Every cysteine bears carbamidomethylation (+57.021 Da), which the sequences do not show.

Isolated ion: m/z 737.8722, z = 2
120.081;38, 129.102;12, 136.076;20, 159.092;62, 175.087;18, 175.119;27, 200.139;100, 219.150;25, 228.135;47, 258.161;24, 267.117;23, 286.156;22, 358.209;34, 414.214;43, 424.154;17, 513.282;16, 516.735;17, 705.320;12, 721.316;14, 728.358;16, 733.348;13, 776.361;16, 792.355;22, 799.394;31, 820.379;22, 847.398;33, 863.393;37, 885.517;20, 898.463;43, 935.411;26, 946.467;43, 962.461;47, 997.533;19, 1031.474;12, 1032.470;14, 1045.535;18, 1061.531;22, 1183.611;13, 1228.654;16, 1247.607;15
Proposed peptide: NIWVVAATM[Oxidation]N[Deamidated]GGPK
Posterior probability: 0.98
Mass error: +0.8 ppm
Protein match: Pyridoxamine 5'-phosphate oxidase family protein (GQ588_10300, A0A857DJ64)
Species: Dehalobacter restrictus
Observed mass: 1473.730 Da
Fragment assignments:
y1-H2O	129.102
imm. W	159.092
a2	200.139
b2	228.135
internal WV-CO	258.161
internal WV	286.156
y4	358.209
b3	414.214
b4	513.282
y7	721.316
y8-CH4SO	728.358
y8	792.355
y9-CH4SO	799.394
y9	863.393
y10-CH4SO	898.463
y10	962.461
y11-CH4SO	997.533
y11	1061.531
y12-CH4SO	1183.611
y12	1247.607

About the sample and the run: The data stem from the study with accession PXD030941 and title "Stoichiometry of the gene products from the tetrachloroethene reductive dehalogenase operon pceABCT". Source organism: Dehalobacter restrictus. Peptides were generated by digestion with trypsin. Instrument: Orbitrap Exploris 480; fragmentation: HCD.